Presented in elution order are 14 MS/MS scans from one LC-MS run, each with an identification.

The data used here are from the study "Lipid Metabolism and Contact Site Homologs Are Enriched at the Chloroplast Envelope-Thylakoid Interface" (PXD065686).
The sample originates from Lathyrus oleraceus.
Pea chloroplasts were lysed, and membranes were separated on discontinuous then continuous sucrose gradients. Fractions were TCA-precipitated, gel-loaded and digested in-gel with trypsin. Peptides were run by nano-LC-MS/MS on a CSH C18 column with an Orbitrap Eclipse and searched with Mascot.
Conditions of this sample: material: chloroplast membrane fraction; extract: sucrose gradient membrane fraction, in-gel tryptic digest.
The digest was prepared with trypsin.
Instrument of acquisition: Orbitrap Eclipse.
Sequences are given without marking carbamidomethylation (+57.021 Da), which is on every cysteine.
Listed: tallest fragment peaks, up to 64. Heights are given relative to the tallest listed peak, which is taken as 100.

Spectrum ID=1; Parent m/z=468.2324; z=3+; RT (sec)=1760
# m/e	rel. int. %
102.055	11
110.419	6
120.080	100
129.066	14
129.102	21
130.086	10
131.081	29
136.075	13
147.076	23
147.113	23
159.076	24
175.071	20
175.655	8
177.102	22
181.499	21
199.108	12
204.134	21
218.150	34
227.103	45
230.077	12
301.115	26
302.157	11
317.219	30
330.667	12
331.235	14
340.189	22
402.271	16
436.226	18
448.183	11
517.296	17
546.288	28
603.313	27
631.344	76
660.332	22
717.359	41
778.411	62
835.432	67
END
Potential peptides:
  SSPELATGGGGGDIGK, probability 0.99
Interpreted peaks:
immonium E	102.055
y1-H2O	129.102
y1-NH3	130.086
a2	147.076
y1	147.113
b2	175.071
y2	204.134
internal GGD	230.077
y7(2+)	302.157
y3	317.219
y8(2+)	330.667
internal PEL	340.189
y6	546.288
y7	603.313
y8	660.332
y9	717.359
Probable co-eluting peptide: TGFNDAIAK (2+, m/z 468.74): b2 159.076, y2 218.150, y3 331.235, y4 402.271, y5 517.296, y6 631.344, y7 778.411, y8 835.432

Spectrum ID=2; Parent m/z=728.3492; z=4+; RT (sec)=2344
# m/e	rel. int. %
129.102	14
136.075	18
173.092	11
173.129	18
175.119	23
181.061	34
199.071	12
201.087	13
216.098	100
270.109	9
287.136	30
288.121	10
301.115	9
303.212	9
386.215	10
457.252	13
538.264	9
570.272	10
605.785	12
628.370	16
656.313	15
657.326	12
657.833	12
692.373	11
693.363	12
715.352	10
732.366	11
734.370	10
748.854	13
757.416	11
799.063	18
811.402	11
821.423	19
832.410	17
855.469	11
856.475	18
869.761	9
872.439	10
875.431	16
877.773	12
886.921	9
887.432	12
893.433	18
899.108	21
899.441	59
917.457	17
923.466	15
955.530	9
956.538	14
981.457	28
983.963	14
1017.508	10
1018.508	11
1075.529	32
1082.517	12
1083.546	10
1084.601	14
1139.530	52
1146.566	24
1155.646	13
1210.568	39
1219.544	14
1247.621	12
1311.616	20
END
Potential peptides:
  SQAETGEIKGHYLNATAGTCEEM(+15.99)LKR, probability 0.99
Interpreted peaks:
immonium Y	136.075
internal AT	173.092
y1	175.119
b2-NH3	199.071
internal AE	201.087
b2	216.098
b3-NH3	270.109
b3	287.136
internal ETG	288.121
y2	303.212
y9-CH4SO(2+)	538.264
y9(2+)	570.272
y10(2+)	605.785
y11(2+)	656.313
y5	692.373
y13(2+)	748.854
y6	821.423
y22(3+)	832.410
y23(3+)	875.431
y15(2+)	886.921
y24(3+)	899.108
y24(3+)+i	899.441
y7-CH4SO	917.457
y7	981.457
y17(2+)	983.963
y8-CH4SO	1018.508
y9-CH4SO	1075.529
y8	1082.517
y9	1139.530
y10-CH4SO	1146.566
y10	1210.568
y11-CH4SO	1247.621
y11	1311.616
Probable co-eluting peptide: NGEAQVEVAVAPGGR (2+, m/z 727.37): b3 301.115, y4 386.215, y5 457.252, y9 855.469

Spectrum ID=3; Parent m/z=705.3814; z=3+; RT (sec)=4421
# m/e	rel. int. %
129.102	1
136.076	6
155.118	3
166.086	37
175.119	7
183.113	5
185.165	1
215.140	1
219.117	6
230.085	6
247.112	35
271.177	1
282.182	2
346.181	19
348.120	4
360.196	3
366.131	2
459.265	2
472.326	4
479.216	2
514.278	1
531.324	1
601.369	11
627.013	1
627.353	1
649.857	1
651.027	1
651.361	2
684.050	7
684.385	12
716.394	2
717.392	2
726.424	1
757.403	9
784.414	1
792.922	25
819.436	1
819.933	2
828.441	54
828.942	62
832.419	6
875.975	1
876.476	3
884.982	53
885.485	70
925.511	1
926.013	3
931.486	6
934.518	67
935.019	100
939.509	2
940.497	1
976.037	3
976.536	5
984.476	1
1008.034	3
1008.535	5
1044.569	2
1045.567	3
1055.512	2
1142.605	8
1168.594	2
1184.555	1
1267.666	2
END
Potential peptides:
  VM(+15.99)VLAATNRPSELDEAILR, probability 0.99
Interpreted peaks:
y1	175.119
b2-CH4SO	183.113
a2	219.117
b2	247.112
y2-NH3	271.177
b3-CH4SO	282.182
b3	346.181
internal M(+15.99)VL	360.196
b4	459.265
y4	472.326
y9-H2O(2+)	514.278
y5	601.369
y11(2+)	649.857
precursor-CH4SO(3+)	684.050
precursor-CH4SO(3+)+i	684.385
y6	716.394
y13(2+)	757.403
y14-NH3(2+)	784.414
y14(2+)	792.922
y15-H2O(2+)	819.436
y15-NH3(2+)	819.933
y15(2+)	828.441
y15(2+)+i	828.942
y16-H2O(2+)	875.975
y16-NH3(2+)	876.476
y16(2+)	884.982
y16(2+)+i	885.485
y17-H2O(2+)	925.511
y17(2+)	934.518
y17(2+)+i	935.019
y18-CH4SO(2+)	976.037
y18-CH4SO(2+)+i	976.536
y18(2+)	1008.034
y18(2+)+i	1008.535
y10	1142.605
Probable co-eluting peptide: DSYLVDDAGVLSR (2+, m/z 705.35): b3 366.131, b4 479.216, y5 531.324, y7 717.392, y8 832.419, y9 931.486, y10 1044.569

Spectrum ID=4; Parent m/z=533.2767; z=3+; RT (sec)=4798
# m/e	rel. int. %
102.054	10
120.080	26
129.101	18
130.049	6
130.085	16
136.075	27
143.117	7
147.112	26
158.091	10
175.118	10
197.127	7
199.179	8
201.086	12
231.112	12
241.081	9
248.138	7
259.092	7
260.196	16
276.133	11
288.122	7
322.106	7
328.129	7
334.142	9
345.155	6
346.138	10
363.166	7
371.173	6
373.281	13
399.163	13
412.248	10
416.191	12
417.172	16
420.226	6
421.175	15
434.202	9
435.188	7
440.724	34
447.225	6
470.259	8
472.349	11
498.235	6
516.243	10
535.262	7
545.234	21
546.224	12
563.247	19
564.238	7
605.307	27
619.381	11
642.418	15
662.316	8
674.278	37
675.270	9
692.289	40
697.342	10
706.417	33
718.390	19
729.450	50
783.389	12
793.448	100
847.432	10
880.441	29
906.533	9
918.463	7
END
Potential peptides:
  QFSAEEISSM(+15.99)VLIK, probability 0.99
Interpreted peaks:
immonium E	102.054
immonium F	120.080
y1-H2O	129.101
y1-NH3	130.085
y1	147.112
internal AE	201.086
internal EE-H2O	241.081
a2	248.138
internal EE	259.092
y2	260.196
b2	276.133
internal SSM(+15.99)	322.106
internal SM(+15.99)V	334.142
b3-H2O	345.155
b3-NH3	346.138
b3	363.166
y3	373.281
b4-H2O	416.191
b4-NH3	417.172
internal SSM(+15.99)V	421.175
b4	434.202
internal FSAE	435.188
internal SM(+15.99)VL	447.225
y4	472.349
b5-H2O	545.234
b5-NH3	546.224
b5	563.247
y5	619.381
y6-CH4SO	642.418
b6-H2O	674.278
b6	692.289
y6	706.417
y7-CH4SO	729.450
y7	793.448
y8	906.533

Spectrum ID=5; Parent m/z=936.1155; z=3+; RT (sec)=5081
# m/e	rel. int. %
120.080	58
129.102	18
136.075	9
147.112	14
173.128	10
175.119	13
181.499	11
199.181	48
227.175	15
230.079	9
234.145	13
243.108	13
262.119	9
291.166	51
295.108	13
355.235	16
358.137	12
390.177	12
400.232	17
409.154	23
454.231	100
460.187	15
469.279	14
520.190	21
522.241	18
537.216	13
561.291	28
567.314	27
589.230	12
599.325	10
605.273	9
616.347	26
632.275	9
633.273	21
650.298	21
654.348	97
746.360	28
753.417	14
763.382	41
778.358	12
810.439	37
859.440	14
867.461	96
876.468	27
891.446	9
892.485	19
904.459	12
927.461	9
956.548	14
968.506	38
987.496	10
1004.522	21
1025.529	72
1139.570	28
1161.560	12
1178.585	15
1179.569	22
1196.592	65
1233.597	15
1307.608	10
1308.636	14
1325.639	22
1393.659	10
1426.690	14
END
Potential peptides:
  IIQNFM(+15.99)IQGGDFTEGNGTGGVSIYGSK, probability 0.99
Interpreted peaks:
immonium F	120.080
y1-H2O	129.102
immonium Y	136.075
y1	147.112
a2	199.181
b2	227.175
internal GGD	230.079
y2	234.145
internal QN	243.108
internal NF	262.119
y3	291.166
b3	355.235
internal QGGD	358.137
internal QNF	390.177
internal NFM(+15.99)	409.154
y4	454.231
b4	469.279
internal NFM(+15.99)I	522.241
internal QNFM(+15.99)	537.216
y12-H2O(2+)	561.291
y5	567.314
b5-NH3	599.325
b5	616.347
y6	654.348
b6-NH3	746.360
y7	753.417
b6	763.382
y8	810.439
b7-NH3	859.440
y9	867.461
b7	876.468
y10	968.506
b8-NH3	987.496
b8	1004.522
y11	1025.529
y12	1139.570
y13-H2O	1178.585
y13-NH3	1179.569
y13	1196.592
b11	1233.597
y14	1325.639
y15	1426.690

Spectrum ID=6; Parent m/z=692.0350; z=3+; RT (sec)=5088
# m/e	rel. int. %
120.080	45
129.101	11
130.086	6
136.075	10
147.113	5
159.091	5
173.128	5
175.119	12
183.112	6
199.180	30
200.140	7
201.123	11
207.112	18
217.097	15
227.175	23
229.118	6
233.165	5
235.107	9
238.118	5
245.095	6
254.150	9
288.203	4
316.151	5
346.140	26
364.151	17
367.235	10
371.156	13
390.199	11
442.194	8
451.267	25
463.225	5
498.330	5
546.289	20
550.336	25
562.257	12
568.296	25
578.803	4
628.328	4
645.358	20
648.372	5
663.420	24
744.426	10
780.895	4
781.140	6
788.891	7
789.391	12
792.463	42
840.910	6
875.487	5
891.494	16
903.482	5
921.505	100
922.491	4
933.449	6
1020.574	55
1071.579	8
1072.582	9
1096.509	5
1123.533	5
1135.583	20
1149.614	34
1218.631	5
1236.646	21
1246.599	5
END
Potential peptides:
  IIISAPSADAPM(+15.99)FVVGVNEK, probability 0.90
Interpreted peaks:
immonium F	120.080
y1-H2O	129.101
y1-NH3	130.086
y1	147.113
a2	199.180
b2	227.175
internal PSAD	371.156
y3	390.199
internal PSADA	442.194
b5	498.330
y5	546.289
y10(2+)	568.296
y6-NH3	628.328
y6	645.358
y7	744.426
y15(2+)	788.891
y15(2+)+i	789.391
y8	891.494
b10-H2O	921.505
y10-CH4SO	1071.579
y10-CH4SO+i	1072.582
y10	1135.583
Probable co-eluting peptide: FSEVEELVYLR (2+, m/z 692.36): y1 175.119, b2 235.107, y2 288.203, b3 364.151, y3 451.267, y4 550.336, y5 663.420, y6 792.463, y8 1020.574, y9 1149.614, y10 1236.646

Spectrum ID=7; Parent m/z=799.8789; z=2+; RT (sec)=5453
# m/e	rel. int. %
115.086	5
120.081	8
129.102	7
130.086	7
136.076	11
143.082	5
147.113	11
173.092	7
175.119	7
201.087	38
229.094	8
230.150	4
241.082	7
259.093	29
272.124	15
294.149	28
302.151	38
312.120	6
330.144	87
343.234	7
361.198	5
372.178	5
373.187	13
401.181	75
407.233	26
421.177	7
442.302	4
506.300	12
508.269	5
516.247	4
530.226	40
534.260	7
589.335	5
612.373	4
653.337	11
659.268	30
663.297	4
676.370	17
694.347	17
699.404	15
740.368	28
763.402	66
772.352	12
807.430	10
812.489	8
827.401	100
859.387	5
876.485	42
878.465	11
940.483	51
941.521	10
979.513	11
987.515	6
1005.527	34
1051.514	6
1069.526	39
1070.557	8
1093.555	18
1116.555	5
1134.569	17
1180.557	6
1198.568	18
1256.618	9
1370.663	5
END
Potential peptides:
  (-17.03)-QFAAEEISSM(+15.99)VLM(+15.99)K, probability 0.99
Interpreted peaks:
internal AA-CO	115.086
immonium F	120.081
y1-H2O	129.102
y1-NH3	130.086
internal AA	143.082
y1	147.113
internal AE-CO	173.092
internal AE	201.087
y2-CH4SO	230.150
internal EE-H2O	241.082
internal EE	259.093
internal AAE	272.124
y2	294.149
a3	302.151
b3	330.144
y3-CH4SO	343.234
internal EEI	372.178
a4	373.187
b4	401.181
y3	407.233
internal SSM(+15.99)V	421.177
y4-CH4SO	442.302
y4	506.300
b5	530.226
y5-CH4SO	589.335
y5	653.337
b6	659.268
y6-CH4SO	676.370
y6	740.368
y7-CH4SO	763.402
b7	772.352
y7	827.401
b8	859.387
y8-CH4SO	876.485
y8	940.483
y9-CH4SO	1005.527
y9-H2O	1051.514
y9	1069.526
y10-CH4SO	1134.569
y10-H2O	1180.557
y10	1198.568

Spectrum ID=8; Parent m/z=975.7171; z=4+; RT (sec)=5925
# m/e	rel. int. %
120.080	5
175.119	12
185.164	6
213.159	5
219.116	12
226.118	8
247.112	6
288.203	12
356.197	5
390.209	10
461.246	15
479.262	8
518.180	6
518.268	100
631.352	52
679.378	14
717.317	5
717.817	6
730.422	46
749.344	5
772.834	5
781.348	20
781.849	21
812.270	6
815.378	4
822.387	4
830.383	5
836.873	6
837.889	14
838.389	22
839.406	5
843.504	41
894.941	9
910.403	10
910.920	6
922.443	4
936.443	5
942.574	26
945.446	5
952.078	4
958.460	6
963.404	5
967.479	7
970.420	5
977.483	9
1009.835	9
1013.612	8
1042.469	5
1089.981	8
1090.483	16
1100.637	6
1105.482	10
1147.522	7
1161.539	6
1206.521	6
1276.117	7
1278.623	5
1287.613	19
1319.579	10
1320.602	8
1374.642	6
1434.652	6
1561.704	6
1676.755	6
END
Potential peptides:
  M(+15.99)VSNDEREQTLNQLLTEM(+15.99)DGFDSNSAVIVLGATNR, probability 0.90
Interpreted peaks:
immonium F	120.080
y1	175.119
internal VI-CO	185.164
internal VI	213.159
a2	219.116
b2	247.112
y3	390.209
y4	461.246
y5	518.268
y6	631.352
b12(2+)	717.317
b12(2+)+i	717.817
y7	730.422
b13-NH3(2+)	772.834
b13(2+)	781.348
b13(2+)+i	781.849
b14(2+)	837.889
b14(2+)+i	838.389
y8	843.504
b16-NH3(2+)	936.443
y9	942.574
y10	1013.612
y11	1100.637
b10	1206.521
b11	1319.579
b13	1561.704

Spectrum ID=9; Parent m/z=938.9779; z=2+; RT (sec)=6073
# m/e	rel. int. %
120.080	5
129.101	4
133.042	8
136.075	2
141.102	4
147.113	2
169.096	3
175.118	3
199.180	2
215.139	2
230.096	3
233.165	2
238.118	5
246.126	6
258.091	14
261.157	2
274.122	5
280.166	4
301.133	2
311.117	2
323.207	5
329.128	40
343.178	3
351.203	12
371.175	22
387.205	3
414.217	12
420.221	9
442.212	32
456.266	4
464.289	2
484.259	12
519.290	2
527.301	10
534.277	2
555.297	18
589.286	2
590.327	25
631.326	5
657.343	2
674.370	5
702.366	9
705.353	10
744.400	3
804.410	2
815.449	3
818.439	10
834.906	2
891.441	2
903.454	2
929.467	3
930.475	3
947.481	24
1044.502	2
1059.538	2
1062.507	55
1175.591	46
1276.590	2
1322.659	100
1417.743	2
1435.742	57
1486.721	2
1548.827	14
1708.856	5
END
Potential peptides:
  APCIIFIDEIDAVGSTR, probability 0.99
Interpreted peaks:
immonium F	120.080
immonium C(cam)	133.042
a2	141.102
b2	169.096
y1	175.118
internal PC-CO	230.096
internal CI-CO	246.126
internal PC	258.091
internal CI	274.122
a3	301.133
b3-H2O	311.117
b3	329.128
internal PCI	371.175
internal CII	387.205
a4	414.217
y4	420.221
b4	442.212
internal PCII	484.259
y5	519.290
a5	527.301
internal CIIF	534.277
b5	555.297
y6	590.327
internal PCIIF	631.326
a6	674.370
b6	702.366
y7	705.353
b7	815.449
y8	818.439
y16(2+)	903.454
y9-H2O	929.467
b8	930.475
y9	947.481
y10-H2O	1044.502
y10	1062.507
y11	1175.591
y12	1322.659
y13-H2O	1417.743
y13	1435.742
y14	1548.827
y15	1708.856

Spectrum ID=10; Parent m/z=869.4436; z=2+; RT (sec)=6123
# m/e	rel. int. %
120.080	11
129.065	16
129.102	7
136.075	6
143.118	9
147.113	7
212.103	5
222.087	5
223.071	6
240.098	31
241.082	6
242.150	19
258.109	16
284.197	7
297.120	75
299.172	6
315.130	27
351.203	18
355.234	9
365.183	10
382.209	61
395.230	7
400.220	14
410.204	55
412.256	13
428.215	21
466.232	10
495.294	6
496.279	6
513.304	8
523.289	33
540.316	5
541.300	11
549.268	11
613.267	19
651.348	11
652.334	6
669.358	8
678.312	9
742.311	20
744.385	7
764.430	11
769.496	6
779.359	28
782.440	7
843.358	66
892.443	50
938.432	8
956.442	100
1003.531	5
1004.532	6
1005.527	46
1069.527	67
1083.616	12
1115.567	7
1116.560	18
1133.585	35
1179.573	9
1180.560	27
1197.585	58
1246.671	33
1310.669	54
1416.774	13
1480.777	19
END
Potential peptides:
  EQGLLQILTEM(+15.99)DGFK, probability 0.99
Interpreted peaks:
immonium F	120.080
y1-H2O	129.102
y1	147.113
b2-H2O	240.098
b2-NH3	241.082
internal LQ	242.150
b2	258.109
internal GLL	284.197
b3-H2O	297.120
internal QGL	299.172
b3	315.130
y3	351.203
internal LLQ	355.234
a4	400.220
b4-H2O	410.204
internal QGLL	412.256
b4	428.215
y4	466.232
a5	513.304
b5-H2O	523.289
b5	541.300
y5-CH4SO	549.268
y5	613.267
b6-H2O	651.348
b6-NH3	652.334
b6	669.358
y6-CH4SO	678.312
y6	742.311
b7-H2O	764.430
y7-CH4SO	779.359
b7	782.440
y7	843.358
y8-CH4SO	892.443
y8-H2O	938.432
y8	956.442
y9-CH4SO	1005.527
y9	1069.527
y10-CH4SO	1133.585
y10-H2O	1179.573
y10-NH3	1180.560
y10	1197.585
y11-CH4SO	1246.671
y11	1310.669
y13-CH4SO	1416.774
y13	1480.777

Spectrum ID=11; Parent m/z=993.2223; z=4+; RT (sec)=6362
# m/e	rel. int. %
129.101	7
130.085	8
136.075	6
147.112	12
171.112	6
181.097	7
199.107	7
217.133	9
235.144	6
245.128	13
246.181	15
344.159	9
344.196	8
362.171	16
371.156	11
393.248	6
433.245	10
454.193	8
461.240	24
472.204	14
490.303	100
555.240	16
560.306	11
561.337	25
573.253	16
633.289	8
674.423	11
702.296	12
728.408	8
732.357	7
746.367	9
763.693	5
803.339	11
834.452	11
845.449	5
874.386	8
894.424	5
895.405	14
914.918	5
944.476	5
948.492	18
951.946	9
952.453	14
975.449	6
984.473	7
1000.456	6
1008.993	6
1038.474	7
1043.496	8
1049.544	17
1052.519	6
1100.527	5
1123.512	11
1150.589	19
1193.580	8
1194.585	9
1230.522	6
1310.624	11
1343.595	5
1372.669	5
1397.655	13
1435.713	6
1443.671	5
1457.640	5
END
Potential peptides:
  GDIPTYVVGVNADAYTHADDIISNASCTTNCLAPFVK, probability 0.90
Interpreted peaks:
y1-H2O	129.101
y1-NH3	130.085
immonium Y	136.075
y1	147.112
internal PT-CO	171.112
internal PT-H2O	181.097
internal PT	199.107
internal PF-CO	217.133
internal PF	245.128
y2	246.181
internal PTY-H2O	344.159
internal PFV	344.196
internal PTY	362.171
y3	393.248
internal PTYV	461.240
y4	490.303
internal PTYVV	560.306
y5	561.337
y6	674.423
b7	746.367
y7	834.452
b8	845.449
y8	948.492
y9	1049.544
y10	1150.589
b23(2+)	1194.585
y11	1310.624
b14	1372.669
y12	1397.655

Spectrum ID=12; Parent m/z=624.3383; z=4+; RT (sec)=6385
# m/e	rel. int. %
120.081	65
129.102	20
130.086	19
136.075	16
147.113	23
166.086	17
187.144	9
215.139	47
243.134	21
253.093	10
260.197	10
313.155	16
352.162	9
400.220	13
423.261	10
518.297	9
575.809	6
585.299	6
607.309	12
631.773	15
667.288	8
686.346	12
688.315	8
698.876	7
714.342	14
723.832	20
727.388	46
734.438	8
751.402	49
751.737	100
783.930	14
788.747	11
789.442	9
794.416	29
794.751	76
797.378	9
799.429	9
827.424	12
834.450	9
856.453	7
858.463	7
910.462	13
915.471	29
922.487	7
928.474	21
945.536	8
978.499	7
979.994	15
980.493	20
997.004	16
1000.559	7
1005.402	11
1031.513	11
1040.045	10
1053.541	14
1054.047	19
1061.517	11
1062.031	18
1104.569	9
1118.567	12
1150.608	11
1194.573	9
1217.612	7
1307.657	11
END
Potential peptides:
  LEGEREITLGFVDLLRDDYIK, probability 0.99
Interpreted peaks:
immonium F	120.081
y1-H2O	129.102
y1-NH3	130.086
immonium Y	136.075
y1	147.113
a2	215.139
b2	243.134
y2	260.197
y3	423.261
y8(2+)	518.297
y9(2+)	575.809
b5	585.299
a6	686.346
y11(2+)	698.876
b6	714.342
y12(2+)	727.388
y19(3+)	751.402
y19(3+)+i	751.737
y13(2+)	783.930
y20(3+)	794.416
y20(3+)+i	794.751
a7	799.429
b7	827.424
y14(2+)	834.450
b8-H2O	910.462
b8	928.474
y9	1150.608

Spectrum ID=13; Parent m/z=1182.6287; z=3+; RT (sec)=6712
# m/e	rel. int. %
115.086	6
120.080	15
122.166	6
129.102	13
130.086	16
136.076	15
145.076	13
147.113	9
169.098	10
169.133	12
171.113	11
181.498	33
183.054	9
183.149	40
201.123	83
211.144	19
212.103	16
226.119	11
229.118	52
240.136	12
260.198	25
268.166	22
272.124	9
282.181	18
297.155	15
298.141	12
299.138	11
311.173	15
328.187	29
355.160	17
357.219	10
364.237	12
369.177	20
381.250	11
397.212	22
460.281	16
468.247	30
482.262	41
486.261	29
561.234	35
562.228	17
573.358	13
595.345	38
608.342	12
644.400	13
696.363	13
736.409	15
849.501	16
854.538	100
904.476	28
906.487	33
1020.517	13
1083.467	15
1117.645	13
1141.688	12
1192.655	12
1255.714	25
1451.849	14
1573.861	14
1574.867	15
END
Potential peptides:
  DLVSAVADNCPGAFIHIISNPVNSTVPIAAEILK, probability 0.90
Interpreted peaks:
immonium F	120.080
y1-H2O	129.102
y1-NH3	130.086
y1	147.113
a2	201.123
internal PGA	226.119
b2	229.118
y2	260.198
internal AAE	272.124
internal PIA	282.181
internal NPV	311.173
b3	328.187
internal IHI	364.237
internal VPIA	381.250
b4-H2O	397.212
b5-H2O	468.247
internal PIAAE	482.262
b5	486.261
y5	573.358
internal PIAAEI	595.345
y6	644.400
y8	854.538
y11	1141.688
y12	1255.714
y14	1451.849

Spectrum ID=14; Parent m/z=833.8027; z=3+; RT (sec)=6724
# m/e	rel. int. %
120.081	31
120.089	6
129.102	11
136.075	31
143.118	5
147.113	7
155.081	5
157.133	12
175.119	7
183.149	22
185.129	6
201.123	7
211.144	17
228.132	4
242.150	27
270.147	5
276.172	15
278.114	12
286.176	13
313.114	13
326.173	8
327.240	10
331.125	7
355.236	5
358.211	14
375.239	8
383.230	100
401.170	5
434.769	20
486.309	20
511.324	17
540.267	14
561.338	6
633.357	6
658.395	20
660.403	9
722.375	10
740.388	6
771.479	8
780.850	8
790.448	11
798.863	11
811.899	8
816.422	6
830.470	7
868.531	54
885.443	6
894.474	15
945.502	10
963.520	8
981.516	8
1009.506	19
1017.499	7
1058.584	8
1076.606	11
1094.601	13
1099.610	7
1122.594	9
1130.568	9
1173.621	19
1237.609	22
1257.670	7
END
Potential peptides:
  AIGLPIDVDSIYNLFPLFKPPGL, probability 0.99
Interpreted peaks:
immonium F	120.081
immonium Y	136.075
internal PG	155.081
a2	157.133
internal LP-CO	183.149
b2	185.129
internal SI	201.123
internal LP	211.144
b3	242.150
internal FK	276.172
internal YN	278.114
y3	286.176
internal PID	326.173
a4	327.240
b4	355.236
internal LFP	358.211
y4	383.230
y8(2+)	434.769
internal PLFK	486.309
y5	511.324
internal PIDVD	540.267
y6	658.395
y7	771.479
y8	868.531
b10-H2O	963.520
b11-H2O	1076.606
b11	1094.601
b12	1257.670